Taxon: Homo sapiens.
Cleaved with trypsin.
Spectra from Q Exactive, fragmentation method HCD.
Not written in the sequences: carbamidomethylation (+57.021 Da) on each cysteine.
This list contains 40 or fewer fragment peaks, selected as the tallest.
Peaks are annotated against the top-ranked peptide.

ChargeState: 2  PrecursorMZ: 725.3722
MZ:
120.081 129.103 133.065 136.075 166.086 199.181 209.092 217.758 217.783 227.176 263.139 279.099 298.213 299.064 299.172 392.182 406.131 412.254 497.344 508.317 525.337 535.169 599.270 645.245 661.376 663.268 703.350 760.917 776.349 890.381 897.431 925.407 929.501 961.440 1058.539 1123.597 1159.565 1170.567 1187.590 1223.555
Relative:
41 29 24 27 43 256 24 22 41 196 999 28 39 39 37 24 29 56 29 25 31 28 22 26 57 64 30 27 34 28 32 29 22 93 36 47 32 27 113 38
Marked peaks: 166.086 is y1; 263.139 is y2; 392.182 is y3; 925.407 is y7; 1223.555 is y10; 227.176 is b2; 298.213 is b3; 412.254 is b4; 525.337 is b5; 929.501 is b8; 1058.539 is b9; 1187.590 is b10; 1159.565 is y10-CH4SO; 508.317 is b5-NH3; 1123.597 is b10-CH4SO; 1170.567 is b10-NH3; 199.181 is a2; 497.344 is a5; 299.172 is internal LAN; 535.169 is internal EM(ox)EE; 120.081 is F immonium
Proposed peptide: LLANLKEM(ox)EEPF
Confidence: 99%
PTMs: oxidation on M8
Chemical formula: C65H104N14O21S
Monoisotopic mass: 1448.7221 Da
Mass error: +5.3 ppm
Explained intensity: 76%
Cleavages seen: 8 of 11
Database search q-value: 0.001
From protein: Adenylosuccinate lyase (ADSL, P30566)
Organism: Homo sapiens
Cleavage: one end was not made by the enzyme